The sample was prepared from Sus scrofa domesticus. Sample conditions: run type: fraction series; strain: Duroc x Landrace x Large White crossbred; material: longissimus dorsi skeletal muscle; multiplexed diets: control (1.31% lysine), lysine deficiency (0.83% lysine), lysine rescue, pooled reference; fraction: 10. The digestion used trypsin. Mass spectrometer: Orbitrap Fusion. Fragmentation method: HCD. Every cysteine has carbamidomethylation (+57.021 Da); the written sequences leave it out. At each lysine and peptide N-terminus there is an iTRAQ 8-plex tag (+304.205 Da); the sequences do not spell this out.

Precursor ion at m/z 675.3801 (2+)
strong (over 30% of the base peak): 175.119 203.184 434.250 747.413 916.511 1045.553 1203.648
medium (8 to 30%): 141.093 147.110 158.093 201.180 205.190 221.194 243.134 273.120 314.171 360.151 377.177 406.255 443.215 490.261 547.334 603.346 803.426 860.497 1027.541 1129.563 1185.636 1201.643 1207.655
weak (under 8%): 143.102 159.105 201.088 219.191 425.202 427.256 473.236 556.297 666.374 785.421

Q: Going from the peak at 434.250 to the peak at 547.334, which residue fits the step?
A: They sit 113.084 apart, and that matches leucine or isoleucine (L/I) (residue mass 113.084).

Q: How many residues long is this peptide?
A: Length: 9 residues.

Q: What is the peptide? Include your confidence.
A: ELEALISDR (prob. 99%)

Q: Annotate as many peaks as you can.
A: 158.093 -> y1-NH3 | 175.119 -> y1 | 201.088 -> EA internal | 243.134 -> LE internal | 273.120 -> y2-NH3 | 314.171 -> LEA internal | 360.151 -> y3-NH3 | 377.177 -> y3 | 406.255 -> a1 | 427.256 -> LEAL internal | 434.250 -> b1 | 473.236 -> y4-NH3 | 490.261 -> y4 | 547.334 -> b2 | 603.346 -> y5 | 666.374 -> parent-H2O++ | 747.413 -> b4 | 785.421 -> y7-H2O | 803.426 -> y7 | 860.497 -> b5 | 916.511 -> y8

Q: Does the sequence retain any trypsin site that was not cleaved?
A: Missed cleavages: none.

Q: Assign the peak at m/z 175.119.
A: m/z 175.119: y1, the last residue (R), charge 1+.

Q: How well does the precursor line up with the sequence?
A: The mass error is -3.6 ppm, as the calculated m/z is 675.3825.